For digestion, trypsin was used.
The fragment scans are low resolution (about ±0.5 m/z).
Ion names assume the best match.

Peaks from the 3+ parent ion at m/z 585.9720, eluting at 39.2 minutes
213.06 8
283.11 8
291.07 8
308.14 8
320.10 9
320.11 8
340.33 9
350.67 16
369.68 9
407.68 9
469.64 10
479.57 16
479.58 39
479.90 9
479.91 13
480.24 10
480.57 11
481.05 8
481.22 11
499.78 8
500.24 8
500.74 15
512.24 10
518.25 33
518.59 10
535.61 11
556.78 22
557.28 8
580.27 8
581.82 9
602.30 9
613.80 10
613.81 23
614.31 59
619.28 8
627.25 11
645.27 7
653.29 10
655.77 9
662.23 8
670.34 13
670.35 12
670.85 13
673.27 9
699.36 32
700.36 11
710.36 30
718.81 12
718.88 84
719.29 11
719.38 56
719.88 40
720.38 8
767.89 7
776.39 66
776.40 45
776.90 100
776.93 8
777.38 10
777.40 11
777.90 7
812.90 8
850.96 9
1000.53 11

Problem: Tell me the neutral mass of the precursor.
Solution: First m/z − 1.00728, then × 3: 1754.894 Da.

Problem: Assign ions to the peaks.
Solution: [(602.30, "y5+"), (699.36, "y6+"), (500.74, "y9++"), (556.78, "y10++"), (614.31, "y11++"), (718.88, "y13++"), (479.58, "y13+++"), (776.90, "y14++"), (518.25, "y14+++"), (320.10, "b3+"), (627.25, "b6-NH3+"), (407.68, "b8++ or y7++"), (512.24, "b5-H2O+ or y14-H2O+++"), (670.34, "b13++ or y12++"), (580.27, "parent-H2O+++"), (700.36, "y6+ isotope")]

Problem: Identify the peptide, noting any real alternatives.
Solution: GFDPLNLGKDPNALER, confident, 99%